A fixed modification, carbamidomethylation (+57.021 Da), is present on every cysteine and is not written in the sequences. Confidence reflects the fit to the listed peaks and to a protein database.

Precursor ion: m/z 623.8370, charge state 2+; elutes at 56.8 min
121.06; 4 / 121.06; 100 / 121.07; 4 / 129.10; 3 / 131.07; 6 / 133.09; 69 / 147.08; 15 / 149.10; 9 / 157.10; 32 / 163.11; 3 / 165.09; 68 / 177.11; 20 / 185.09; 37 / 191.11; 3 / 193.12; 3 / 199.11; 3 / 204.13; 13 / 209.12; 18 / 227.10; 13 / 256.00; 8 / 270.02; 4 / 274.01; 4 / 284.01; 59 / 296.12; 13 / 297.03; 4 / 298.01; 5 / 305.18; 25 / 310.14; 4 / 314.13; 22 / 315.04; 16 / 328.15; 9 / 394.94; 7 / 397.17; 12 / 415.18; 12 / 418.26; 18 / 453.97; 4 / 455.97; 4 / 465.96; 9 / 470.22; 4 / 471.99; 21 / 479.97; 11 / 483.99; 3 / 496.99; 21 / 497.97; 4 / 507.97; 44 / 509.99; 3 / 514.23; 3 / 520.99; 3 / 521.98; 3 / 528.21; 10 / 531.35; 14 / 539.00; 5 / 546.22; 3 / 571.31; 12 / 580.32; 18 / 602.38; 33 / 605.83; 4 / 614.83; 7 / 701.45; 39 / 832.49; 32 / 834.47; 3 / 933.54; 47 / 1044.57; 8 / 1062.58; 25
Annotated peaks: y2 +GK 204.13; y3 +T 305.18; y4 +L 418.26; y5 +L 531.35; y6 +A 602.38; y7 +V 701.45; y8 +M 832.49; y9 +T 933.54; y10 +E 1062.58; y11++ +P 580.32; b2 +SP 185.09; b3 +E 314.13; b4 +T 415.18; b5 +M 546.22; y1-H2O 129.10; y10-H2O 1044.57; y11-H2O++ 571.31; b3-H2O 296.12; b4-H2O 397.17; b5-H2O 528.21; a2 157.10; prec-H2O++ 614.83; int PE-CO 199.11; int PE 227.10; int PET-H2O 310.14; int PET 328.15
Best candidate: SPETMVALLTGK
Probability: 0.99
Elemental formula: C54H95N13O18S | Explained intensity: 44% | Bond coverage: 10 of 11 | Organism: Homo sapiens | Residues the ladder does not order: G11-K12

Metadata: The sample analysed here came from Homo sapiens. Peptide fragmentation: HCD.